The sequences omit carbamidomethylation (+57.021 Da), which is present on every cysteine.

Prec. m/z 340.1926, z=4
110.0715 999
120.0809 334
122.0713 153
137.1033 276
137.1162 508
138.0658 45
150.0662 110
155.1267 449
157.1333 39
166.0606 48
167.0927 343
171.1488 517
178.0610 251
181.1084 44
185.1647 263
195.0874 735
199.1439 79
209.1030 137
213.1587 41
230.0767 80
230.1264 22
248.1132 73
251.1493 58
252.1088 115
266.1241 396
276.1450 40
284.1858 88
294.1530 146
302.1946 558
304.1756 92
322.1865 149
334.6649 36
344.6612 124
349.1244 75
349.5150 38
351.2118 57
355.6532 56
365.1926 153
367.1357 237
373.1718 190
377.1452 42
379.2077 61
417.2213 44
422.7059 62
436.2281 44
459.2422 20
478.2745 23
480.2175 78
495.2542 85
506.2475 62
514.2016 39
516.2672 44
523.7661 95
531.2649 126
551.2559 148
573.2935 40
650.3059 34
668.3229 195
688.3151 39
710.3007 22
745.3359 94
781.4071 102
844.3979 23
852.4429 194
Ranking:
* IVVGHAIHNDFK[Label:13C(6)15N(2)]: high
Mods: a heavy SILAC label on K12; Precursor mass error: +1.4 ppm; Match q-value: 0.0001; Organism: Homo sapiens
Annotation: 110.0715 -> H immonium, 302.1946 -> y2, 137.1162 -> y1-H2O, 155.1267 -> y1, 266.1241 -> int GHA, 120.0809 -> F immonium, 185.1647 -> a2, 367.1357 -> int HND, 668.3229 -> y5, 852.4429 -> y7, 365.1926 -> int IHN, 322.1865 -> int HAI, 294.1530 -> int VGH, 531.2649 -> y4, 781.4071 -> y6, 523.7661 -> y9++, 284.1858 -> y2-H2O, 495.2542 -> y8++, 480.2175 -> int IHND, 379.2077 -> int GHAI, 417.2213 -> y3, 436.2281 -> int AIHN, 377.1452 -> int NDF, 213.1587 -> b2, 573.2935 -> y10++, 514.2016 -> int HNDF, 349.5150 -> y9+++, 334.6649 -> y5++, 650.3059 -> y5-H2O, 459.2422 -> int HAIH

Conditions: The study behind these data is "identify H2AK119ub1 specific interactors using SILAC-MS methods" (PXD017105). The sample analysed here came from Homo sapiens. Recorded for this sample: strain: HEK293T; material: nuclear extract pull-down; extract: mononucleosome pull-down, in-gel digest; bait: H2AK119ub1 mononucleosome and unmodified H2A mononucleosome mixed. The peptides come from proteins digested with trypsin. Setup: Q Exactive, HCD.